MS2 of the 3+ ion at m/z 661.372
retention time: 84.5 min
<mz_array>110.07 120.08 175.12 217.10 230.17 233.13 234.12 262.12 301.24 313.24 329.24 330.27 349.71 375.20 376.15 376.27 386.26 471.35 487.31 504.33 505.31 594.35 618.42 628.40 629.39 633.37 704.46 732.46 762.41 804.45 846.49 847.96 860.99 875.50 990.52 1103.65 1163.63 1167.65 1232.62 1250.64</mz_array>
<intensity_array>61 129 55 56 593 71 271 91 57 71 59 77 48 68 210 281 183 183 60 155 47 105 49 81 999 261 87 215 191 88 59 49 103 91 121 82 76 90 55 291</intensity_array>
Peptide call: NFLK(tmt)PYDLEEQK(tmt)
Probability: 99%
Mods: a TMT 6/10/11-plex tag on K4 and a TMT 6/10/11-plex tag on K12
Elemental formula: C86[13C]8H146N18[15N]2O26
Theoretical neutral mass: 1981.0926 Da
Matched intensity: 61%
Cleavages seen: 9 of 11
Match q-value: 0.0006
From protein: Sodium/potassium-transporting ATPase subunit beta-3 (FGF2, A0ABI7XL41)
Residues: 263-274
Observed mass: 1981.094 Da
Labelled peaks:
- 376.27: y(1)+ +K(tmt)
- 504.33: y(2)+ +Q
- 633.37: y(3)+ +E
- 762.41: y(4)+ +E
- 875.50: y(5)+ +L
- 990.52: y(6)+ +D
- 1250.64: y(8)+ +PY
- 804.45: y(9)++ +K(tmt)
- 860.99: y(10)++ +L
- 262.12: b(2)+ +NF
- 375.20: b(3)+ +L
- 732.46: b(4)+ +K(tmt)
- 487.31: y(2)-NH3+
- 1232.62: y(8)-H2O+
- 234.12: a(2)+
- 704.46: a(4)+
- 376.15: PYD internal
- 471.35: LK(tmt) internal
- 618.42: FLK(tmt) internal
- 120.08: immonium F
- 230.17: whole tag

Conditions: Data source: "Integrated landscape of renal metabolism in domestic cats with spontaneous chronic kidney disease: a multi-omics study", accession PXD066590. Derived from Felis catus. Peptides were generated by digestion with trypsin. Run on Orbitrap Fusion Lumos.